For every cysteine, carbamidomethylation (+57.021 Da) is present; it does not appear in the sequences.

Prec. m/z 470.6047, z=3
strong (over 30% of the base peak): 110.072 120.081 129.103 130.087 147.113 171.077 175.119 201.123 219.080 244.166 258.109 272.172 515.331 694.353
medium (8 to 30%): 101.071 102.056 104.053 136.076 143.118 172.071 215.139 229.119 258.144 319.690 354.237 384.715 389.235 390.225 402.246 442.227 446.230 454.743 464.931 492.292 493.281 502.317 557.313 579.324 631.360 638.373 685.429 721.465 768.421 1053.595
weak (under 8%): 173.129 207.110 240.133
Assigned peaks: 147.11 [y1]; 389.24 [y3]; 502.32 [y4]; 631.36 [y5]; 768.42 [y6]; 384.72 [y6²⁺]; 1053.60 [y9]; 390.23 [b7²⁺]; 454.74 [b8²⁺]; 129.10 [y1-H2O]; 130.09 [y1-NH3]; 258.14 [y2-H2O]; 446.23 [b8-NH3²⁺]; 464.93 [p-NH3³⁺]; 102.06 [imm E]; 110.07 [imm H]
Candidate: KDLTAIHEILEK (confidence 0.99)
Modifications: none; Formula: C63H108N16O20; Bond coverage: 6 of 11; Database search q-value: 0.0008

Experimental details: Proteins were digested with trypsin. MS used: Q Exactive.